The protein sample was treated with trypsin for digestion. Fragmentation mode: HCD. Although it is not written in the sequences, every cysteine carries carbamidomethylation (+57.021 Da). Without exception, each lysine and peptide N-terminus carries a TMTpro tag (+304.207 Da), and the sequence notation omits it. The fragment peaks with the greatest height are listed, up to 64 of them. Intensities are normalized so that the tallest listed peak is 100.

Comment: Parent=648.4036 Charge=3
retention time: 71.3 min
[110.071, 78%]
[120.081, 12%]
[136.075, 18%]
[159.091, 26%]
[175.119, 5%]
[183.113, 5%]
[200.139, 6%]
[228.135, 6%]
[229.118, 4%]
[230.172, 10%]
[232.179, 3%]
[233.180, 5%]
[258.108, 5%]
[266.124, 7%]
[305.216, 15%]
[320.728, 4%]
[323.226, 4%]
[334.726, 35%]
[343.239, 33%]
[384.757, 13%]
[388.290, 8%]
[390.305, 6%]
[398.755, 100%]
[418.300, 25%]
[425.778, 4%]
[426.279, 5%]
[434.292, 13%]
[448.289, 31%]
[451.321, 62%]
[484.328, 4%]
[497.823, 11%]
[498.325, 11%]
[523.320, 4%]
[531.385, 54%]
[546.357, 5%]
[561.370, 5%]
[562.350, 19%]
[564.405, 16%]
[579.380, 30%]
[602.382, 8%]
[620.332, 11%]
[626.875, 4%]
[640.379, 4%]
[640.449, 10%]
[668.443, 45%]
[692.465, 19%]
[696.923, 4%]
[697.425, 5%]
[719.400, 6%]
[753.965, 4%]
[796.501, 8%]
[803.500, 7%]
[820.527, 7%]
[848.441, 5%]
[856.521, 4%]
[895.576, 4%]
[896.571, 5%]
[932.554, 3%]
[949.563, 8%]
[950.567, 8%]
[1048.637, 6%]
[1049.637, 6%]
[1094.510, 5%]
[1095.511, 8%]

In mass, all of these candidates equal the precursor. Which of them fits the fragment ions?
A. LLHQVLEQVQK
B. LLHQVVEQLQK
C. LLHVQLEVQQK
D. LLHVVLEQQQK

Answer: B (LLHQVVEQLQK). Matches among the b and y ions: 11 for A, 16 for B, 9 for C and 6 for D.

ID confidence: high, 99%
Fragment matches:
* 110.071 = imm. H
* 200.139 = int(QV-CO)
* 228.135 = int(QV)
* 229.118 = int(VE)
* 258.108 = int(EQ)
* 266.124 = int(HQ)
* 305.216 = intact tag
* 334.726 = b3++
* 390.305 = a1
* 398.755 = b4++
* 418.300 = b1
* 434.292 = y1-NH3
* 448.289 = b5++
* 451.321 = y1
* 497.823 = b6++
* 498.325 = b6++ M+1
* 531.385 = b2
* 561.370 = y2-H2O
* 562.350 = b7++
* 579.380 = y2
* 640.449 = a3
* 668.443 = b3
* 692.465 = y3
* 796.501 = b4
* 803.500 = y4-NH3
* 820.527 = y4
* 895.576 = b5
* 949.563 = y5
* 950.567 = y5 M+1
* 1048.637 = y6
* 1049.637 = y6 M+1
Probable co-eluting peptide: SNNVEMDWVLK/3 at m/z 648.36, with y2 564.405, b3 620.332, b4 719.400, b5 848.441, b7 1094.510